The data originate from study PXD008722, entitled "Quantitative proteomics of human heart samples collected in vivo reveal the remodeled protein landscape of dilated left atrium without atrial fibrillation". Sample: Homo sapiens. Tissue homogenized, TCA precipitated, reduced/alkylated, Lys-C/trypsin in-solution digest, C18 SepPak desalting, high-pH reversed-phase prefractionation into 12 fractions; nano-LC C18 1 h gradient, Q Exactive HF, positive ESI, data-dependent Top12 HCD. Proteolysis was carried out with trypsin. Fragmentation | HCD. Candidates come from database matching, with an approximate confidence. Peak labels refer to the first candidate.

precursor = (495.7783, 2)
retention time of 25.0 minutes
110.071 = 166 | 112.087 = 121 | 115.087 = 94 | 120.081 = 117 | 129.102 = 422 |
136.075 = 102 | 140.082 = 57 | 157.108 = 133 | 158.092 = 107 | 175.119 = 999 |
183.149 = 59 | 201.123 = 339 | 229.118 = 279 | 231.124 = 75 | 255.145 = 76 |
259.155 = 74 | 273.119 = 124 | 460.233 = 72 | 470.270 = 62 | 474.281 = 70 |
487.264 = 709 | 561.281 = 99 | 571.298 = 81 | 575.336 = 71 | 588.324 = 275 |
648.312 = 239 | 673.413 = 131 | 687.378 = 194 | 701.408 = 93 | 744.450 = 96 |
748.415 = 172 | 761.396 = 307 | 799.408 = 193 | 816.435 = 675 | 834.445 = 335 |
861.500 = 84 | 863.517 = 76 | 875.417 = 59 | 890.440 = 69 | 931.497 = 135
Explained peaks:
175.119 y1
687.378 y6
834.445 y7
474.281 b4
588.324 b5
701.408 b6
816.435 b7
157.108 y1-H2O
158.092 y1-NH3
273.119 y2-NH3
571.298 b5-NH3
799.408 b7-NH3
673.413 a6
487.264 p-NH3++
201.123 internal ID-CO
229.118 internal ID
112.087 immonium R-NH3
120.081 immonium F
Leading candidate: RFGLNIDR, 0.99
Formula: C43H71N15O12 | Bonds covered: 6 of 7 | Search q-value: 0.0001 | Protein match: NADH dehydrogenase [ubiquinone] iron-sulfur protein 5 (NDUFS5, O43920) | Measured neutral mass: 989.542 Da | Order not shown by the fragments: G3-L4